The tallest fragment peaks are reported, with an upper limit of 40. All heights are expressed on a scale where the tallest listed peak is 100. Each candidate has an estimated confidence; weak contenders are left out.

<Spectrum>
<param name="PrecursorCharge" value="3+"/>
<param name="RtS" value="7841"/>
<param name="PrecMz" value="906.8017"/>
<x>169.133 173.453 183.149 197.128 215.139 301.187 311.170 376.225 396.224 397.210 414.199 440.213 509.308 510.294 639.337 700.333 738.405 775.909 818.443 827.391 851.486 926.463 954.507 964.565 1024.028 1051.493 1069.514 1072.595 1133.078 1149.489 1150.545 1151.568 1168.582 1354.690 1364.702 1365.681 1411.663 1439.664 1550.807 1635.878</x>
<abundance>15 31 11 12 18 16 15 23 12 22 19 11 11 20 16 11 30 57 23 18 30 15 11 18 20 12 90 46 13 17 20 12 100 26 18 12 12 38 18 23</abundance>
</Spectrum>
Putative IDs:
#1 ELPTRDEIDVPVNEM(ox)LIVELYSK [high, 90%]
Modifications: oxidation on M15
Molecular formula: C120H196N28O41S
Calculated monoisotopic mass: 2717.3833 Da
Bond coverage: 9 of 22
Measured neutral mass: 2717.383 Da
Order not fixed by the main ion series: E1-D9, P11-V12, N13-M15, Y21-K23
Annotated peaks:
internal-VP-CO 169.133
internal-VP 197.128
a2+ 215.139
y5-H2O++ 311.170
y3+ 397.210
internal-PVNE 440.213
y4+ 510.294
y5+ 639.337
internal-PVNEM(ox)L 700.333
y6+ 738.405
y13++ 775.909
y7+ 851.486
y8+ 964.565
b9-H2O+ 1051.493
b9+ 1069.514
b10-NH3+ 1151.568
b10+ 1168.582
y11+ 1354.690
b12+ 1364.702
y13+ 1550.807

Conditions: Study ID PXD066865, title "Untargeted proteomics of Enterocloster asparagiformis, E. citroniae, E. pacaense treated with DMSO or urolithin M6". Recorded for this sample: material: cell lysate; treatment: vehicle (DMSO); time: 4 h. The peptides come from proteins digested with trypsin. Instrument = Orbitrap Fusion.